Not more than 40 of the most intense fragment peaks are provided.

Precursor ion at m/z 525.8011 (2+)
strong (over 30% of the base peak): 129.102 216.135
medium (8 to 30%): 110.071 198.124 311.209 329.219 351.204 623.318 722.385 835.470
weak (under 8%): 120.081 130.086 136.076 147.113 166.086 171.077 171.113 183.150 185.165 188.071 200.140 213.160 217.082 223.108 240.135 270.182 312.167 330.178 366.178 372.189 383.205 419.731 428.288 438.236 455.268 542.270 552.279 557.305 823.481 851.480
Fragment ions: y1 +F = 166.09, y2 +G = 223.11, y3 +K = 351.20, y4 +S = 438.24, y5 +N = 552.28, y6 +A = 623.32, y7 +V = 722.39, y8 +I = 835.47, b2 +SK = 216.14, b3 +I = 329.22, b4 +V = 428.29, b2-H2O = 198.12, b3-H2O = 311.21, internal-VA = 171.11, internal-IV-CO = 185.17, internal-IV = 213.16, internal-NSK-H2O = 312.17, internal-NSK = 330.18, internal-VANS = 372.19, imm F = 120.08
Candidates:
1. SKIVANSKGF (99%)
Theoretical neutral mass: 1049.5869 Da
Share of listed intensity explained: 52%
Bond coverage: 8 of 9
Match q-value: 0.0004

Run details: Origin (species): Caenorhabditis elegans. Sample details: strain: syp-4::ha(ie29); gfp::cosa-1(meIs8); genotype: HA-tagged SYP-4, GFP-tagged COSA-1; material: meiotic nuclei from germline; time: young adult (48 hours after L1); medium: peptone-enriched nematode growth medium with E. coli OP50; treatment: bait: anti-HA antibody (SYP-4::HA); extract: anti-HA immunoprecipitation, in-gel digestion. The protease used was chymotrypsin.